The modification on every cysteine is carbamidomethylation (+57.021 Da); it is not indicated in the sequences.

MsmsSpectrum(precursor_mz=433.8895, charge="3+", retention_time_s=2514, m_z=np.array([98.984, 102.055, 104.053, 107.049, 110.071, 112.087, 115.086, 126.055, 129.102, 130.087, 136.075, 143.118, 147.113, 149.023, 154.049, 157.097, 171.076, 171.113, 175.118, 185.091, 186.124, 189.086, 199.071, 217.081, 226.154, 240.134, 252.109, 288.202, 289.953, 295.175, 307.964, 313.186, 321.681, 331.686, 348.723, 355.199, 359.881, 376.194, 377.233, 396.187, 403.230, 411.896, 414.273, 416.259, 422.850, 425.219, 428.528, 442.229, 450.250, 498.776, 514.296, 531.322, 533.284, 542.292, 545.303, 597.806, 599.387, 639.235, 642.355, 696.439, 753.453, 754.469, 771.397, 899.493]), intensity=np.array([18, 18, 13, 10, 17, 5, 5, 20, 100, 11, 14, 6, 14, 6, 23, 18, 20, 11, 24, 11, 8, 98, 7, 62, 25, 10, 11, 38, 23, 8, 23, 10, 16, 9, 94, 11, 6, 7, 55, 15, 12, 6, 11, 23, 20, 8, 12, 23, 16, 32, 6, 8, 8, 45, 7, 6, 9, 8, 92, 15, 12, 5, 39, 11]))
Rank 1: SESPKEPEQLR
Probability: 0.99
Close rivals: -
Modified residues: none
Elemental formula: C54H90N16O21
Calculated mass: 1298.6466 Da
Precursor mass error: +0.0 ppm
Matched intensity: 45%
Neutral mass: 1298.647 Da
Order not shown by the fragments: S1-E2
Annotation: y1 at 175.118 | y2 at 288.202 | y3 at 416.259 | y4 at 545.303 | y5 at 642.355 | y5(2+) at 321.681 | y6 at 771.397 | y7 at 899.493 | y7(2+) at 450.250 | y8(2+) at 498.776 | y9(2+) at 542.292 | b2 at 217.081 | y9-H2O(2+) at 533.284 | y10-H2O(2+) at 597.806 | b2-H2O at 199.071 | a2 at 189.086 | SPK-H2O internal at 295.175 | SPK internal at 313.186 | PKE internal at 355.199 | ESPK internal at 442.229 | E immonium at 102.055 | R-NH3 immonium at 112.087

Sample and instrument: The study covers Homo sapiens and Mus musculus. Enzyme: trypsin. The data come from Q Exactive.